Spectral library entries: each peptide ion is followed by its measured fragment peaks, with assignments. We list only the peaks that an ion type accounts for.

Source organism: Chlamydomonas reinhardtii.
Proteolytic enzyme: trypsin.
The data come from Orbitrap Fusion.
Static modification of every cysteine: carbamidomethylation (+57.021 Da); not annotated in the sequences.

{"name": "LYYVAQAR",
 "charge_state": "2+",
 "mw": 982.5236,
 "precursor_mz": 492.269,
 "m_z": [72.081, 84.045, 86.097, 101.071, 136.075, 175.118, 200.103, 235.144, 246.152, 249.159, 263.138, 277.154, 445.251, 544.319, 707.382, 870.444],
 "RelativeIntensity": [20.06, 3.35, 100.00, 6.34, 75.93, 16.87, 3.38, 11.55, 4.06, 53.76, 3.63, 20.75, 27.83, 30.00, 74.76, 13.34],
 "ann": ["V immonium", "Q-NH3 immonium", "L/I immonium", "Q immonium", "Y immonium", "y1", "internal AQ", "internal YV-CO", "y2", "a2", "internal YV", "b2", "y4", "y5", "y6", "y7"]}
Assignment confidence: almost certain, 99%

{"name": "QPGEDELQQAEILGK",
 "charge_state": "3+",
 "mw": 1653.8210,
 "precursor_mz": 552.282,
 "m_z": [129.102, 147.112, 204.134, 302.098, 314.172, 317.218, 430.299, 559.347, 630.379, 638.242, 656.251, 740.432, 741.414, 751.321, 758.441, 769.328],
 "RelativeIntensity": [43.82, 33.11, 100.00, 23.89, 25.93, 87.74, 23.17, 30.00, 79.25, 92.43, 67.77, 34.08, 29.91, 35.72, 33.81, 36.96],
 "ann": ["y1-H2O", "y1", "y2", "internal GED", "internal AEI", "y3", "y4", "y5", "y6", "b6-H2O", "b6", "y7-H2O", "y7-NH3", "b7-H2O", "y7", "b7"]}
Assignment confidence: almost certain, 99%

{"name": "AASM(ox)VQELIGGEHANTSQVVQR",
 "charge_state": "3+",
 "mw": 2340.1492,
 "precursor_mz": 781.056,
 "m_z": [175.119, 212.103, 235.075, 359.141, 371.193, 377.147, 570.303, 663.338, 691.841, 804.928, 869.445, 924.961, 931.489, 933.492, 983.009, 1002.531, 1139.581, 1382.691, 1495.758],
 "RelativeIntensity": [29.49, 24.61, 83.69, 27.86, 28.27, 31.49, 74.85, 24.60, 100.00, 31.13, 39.58, 47.29, 86.38, 39.75, 35.16, 46.90, 31.42, 78.71, 28.81],
 "ann": ["y1", "b3-H2O", "internal SM(ox)", "b4-H2O", "internal QEL", "b4", "y10++", "y12++", "y13++", "y15++", "y16++", "y17-NH3++", "y8", "y17++", "y18++", "y9", "y10", "y13", "y14"]}
Assignment confidence: almost certain, 99%

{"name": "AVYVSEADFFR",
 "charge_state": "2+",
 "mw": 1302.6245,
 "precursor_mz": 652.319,
 "m_z": [120.081, 136.076, 143.118, 171.113, 175.119, 235.144, 263.138, 305.158, 322.188, 334.176, 452.225, 469.256, 584.280, 655.318, 784.363, 853.384, 871.392, 952.449, 970.463, 1133.526],
 "RelativeIntensity": [2.25, 100.00, 39.38, 21.06, 9.19, 39.31, 9.31, 1.85, 2.68, 27.44, 1.89, 23.34, 7.62, 19.76, 14.67, 2.24, 92.82, 2.28, 34.33, 28.56],
 "ann": ["F immonium", "Y immonium", "a2", "b2", "y1", "internal VY-CO", "internal VY", "y2-NH3", "y2", "b3", "y3-NH3", "y3", "y4", "y5", "y6", "y7-H2O", "y7", "y8-H2O", "y8", "y9"]}
Assignment confidence: almost certain, 99%